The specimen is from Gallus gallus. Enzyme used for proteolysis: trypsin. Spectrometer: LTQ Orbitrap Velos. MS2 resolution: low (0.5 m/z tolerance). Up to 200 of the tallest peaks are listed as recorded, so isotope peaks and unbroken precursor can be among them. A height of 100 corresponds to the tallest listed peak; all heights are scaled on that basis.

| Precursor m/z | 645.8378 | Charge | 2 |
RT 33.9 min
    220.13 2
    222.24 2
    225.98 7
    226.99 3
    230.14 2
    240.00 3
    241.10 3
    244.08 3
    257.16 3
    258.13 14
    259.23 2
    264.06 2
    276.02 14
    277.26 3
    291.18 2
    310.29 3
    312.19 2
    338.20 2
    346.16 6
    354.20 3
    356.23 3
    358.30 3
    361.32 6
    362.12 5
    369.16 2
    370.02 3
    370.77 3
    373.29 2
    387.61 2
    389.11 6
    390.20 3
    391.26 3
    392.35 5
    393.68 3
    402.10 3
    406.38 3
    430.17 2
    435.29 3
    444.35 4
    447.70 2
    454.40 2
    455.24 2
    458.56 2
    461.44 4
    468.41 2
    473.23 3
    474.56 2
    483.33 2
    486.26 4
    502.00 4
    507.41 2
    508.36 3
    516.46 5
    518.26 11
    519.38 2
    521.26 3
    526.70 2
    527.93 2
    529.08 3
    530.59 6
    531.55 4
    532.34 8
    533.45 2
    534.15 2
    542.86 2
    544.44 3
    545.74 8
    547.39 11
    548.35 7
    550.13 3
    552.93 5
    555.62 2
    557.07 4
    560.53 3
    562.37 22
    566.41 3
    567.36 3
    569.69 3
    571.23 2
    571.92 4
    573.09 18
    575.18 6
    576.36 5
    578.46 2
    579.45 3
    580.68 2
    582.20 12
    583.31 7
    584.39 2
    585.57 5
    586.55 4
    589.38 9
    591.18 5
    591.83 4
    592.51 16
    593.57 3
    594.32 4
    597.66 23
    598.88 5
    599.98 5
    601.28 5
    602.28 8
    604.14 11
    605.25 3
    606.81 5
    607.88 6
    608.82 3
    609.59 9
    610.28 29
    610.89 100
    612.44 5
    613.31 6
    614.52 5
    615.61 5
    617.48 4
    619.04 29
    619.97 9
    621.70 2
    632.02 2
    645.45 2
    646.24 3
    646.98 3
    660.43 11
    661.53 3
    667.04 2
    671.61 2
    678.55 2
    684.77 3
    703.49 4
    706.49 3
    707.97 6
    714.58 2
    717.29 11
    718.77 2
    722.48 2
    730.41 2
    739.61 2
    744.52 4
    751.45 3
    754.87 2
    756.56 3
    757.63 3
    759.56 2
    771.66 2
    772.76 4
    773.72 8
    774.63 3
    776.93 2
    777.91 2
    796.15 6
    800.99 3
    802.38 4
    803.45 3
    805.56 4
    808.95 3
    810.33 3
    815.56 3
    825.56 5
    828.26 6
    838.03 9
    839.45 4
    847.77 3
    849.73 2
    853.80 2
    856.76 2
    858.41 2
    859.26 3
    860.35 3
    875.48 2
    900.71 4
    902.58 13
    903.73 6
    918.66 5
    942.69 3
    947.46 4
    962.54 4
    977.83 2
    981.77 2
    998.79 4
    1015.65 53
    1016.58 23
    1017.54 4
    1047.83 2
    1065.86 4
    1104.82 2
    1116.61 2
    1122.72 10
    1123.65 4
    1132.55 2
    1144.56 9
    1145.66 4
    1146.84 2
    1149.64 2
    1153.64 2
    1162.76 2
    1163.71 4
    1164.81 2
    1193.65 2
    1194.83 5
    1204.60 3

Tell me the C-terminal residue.
Lysine, i.e. K.

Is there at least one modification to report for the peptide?
No reportable modification.

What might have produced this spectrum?
PAGYEILRDEK
P(correct): 0.99
Competing matches: none

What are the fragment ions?
y2-H2O at 258.13, y3 at 391.26, b5 at 518.26, b5 isotope at 519.38, y4 at 547.39, b10++ at 573.09, y10++ at 597.66, b6-H2O at 613.31, y5 at 660.43, y5 isotope at 661.53, b7 at 744.52, y7 at 902.58, y7 isotope at 903.73, b9 at 1015.65, b9 isotope at 1016.58, y9 at 1122.72, y9 isotope at 1123.65, b10 at 1144.56, b10 isotope at 1145.66

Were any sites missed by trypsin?
1; cleavage was missed after R8.

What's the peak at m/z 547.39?
The ion observed at m/z 547.39 is y4. It represents the last 4 residues (RDEK), charge 1+.